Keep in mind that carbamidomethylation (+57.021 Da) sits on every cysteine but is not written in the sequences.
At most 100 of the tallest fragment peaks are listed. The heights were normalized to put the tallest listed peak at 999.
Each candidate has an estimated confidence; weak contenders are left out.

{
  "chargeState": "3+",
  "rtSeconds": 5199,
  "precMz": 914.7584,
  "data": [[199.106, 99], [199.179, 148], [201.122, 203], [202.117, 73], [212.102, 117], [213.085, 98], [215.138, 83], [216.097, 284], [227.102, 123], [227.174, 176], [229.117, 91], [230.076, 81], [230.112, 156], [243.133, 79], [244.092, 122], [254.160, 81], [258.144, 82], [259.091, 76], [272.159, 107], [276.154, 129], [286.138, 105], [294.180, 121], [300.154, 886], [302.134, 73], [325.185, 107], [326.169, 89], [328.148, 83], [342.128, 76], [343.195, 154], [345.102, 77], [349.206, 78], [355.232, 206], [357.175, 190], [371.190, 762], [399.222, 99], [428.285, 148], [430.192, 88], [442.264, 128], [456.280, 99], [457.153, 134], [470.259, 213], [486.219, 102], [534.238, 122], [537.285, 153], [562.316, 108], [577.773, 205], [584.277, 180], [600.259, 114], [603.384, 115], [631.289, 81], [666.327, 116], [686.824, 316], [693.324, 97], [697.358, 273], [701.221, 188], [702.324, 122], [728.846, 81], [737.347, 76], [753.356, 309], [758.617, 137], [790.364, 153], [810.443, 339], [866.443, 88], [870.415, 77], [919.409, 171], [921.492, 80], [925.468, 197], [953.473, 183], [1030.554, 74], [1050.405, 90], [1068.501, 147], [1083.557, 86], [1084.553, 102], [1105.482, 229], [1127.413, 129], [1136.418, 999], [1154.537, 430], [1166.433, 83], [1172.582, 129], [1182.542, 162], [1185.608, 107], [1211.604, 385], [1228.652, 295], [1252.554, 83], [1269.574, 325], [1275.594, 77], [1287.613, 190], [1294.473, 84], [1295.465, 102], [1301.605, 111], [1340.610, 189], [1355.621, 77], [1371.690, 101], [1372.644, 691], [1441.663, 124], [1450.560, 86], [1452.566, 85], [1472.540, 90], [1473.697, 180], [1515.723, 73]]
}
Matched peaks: [(254.160, "b2"), (345.102, "DND internal"), (349.206, "y3"), (357.175, "QDL internal"), (430.192, "NDSL internal"), (470.259, "QDLL internal"), (537.285, "y5"), (577.773, "b10(2+)"), (584.277, "b5"), (666.327, "y6"), (697.358, "b6"), (737.347, "b13(2+)"), (753.356, "y7"), (810.443, "b7"), (866.443, "y8"), (925.468, "b8"), (953.473, "y9"), (1068.501, "y10"), (1154.537, "b10"), (1182.542, "y11"), (1252.554, "y12-NH3"), (1269.574, "y12"), (1301.605, "b11"), (1340.610, "y13"), (1441.663, "y14"), (1473.697, "b13")]
Peptide: RPSQDLLDNDFTASNDSLSESTTTK
Confidence in the match: almost certain
Formula: C112H180N32O48
Calculated mass: 2741.2628 Da
Matched intensity: 28%
Bonds covered: 17 of 24
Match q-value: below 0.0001
From protein: Uncharacterized LOC115573344 (apol1, A0A671WG68)
Location: 136-160
Neutral mass: 2741.253 Da
Order taken from the database: R1-P2, S3-D5, N9-D10, S21-T22, T23-K25
Probable second peptide in the scan: ILQTPGLWESENQGQK [z=2] - b2 227.174, b3 355.232, b4 456.280, y7 790.364, y8 919.409, y9 1105.482, y11 1275.594, y12 1372.644

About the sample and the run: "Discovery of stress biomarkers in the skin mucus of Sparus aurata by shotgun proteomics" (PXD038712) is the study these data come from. The biological material was derived from Sparus aurata. The enzyme used for digestion was trypsin. The instrument in this experiment was Q Exactive.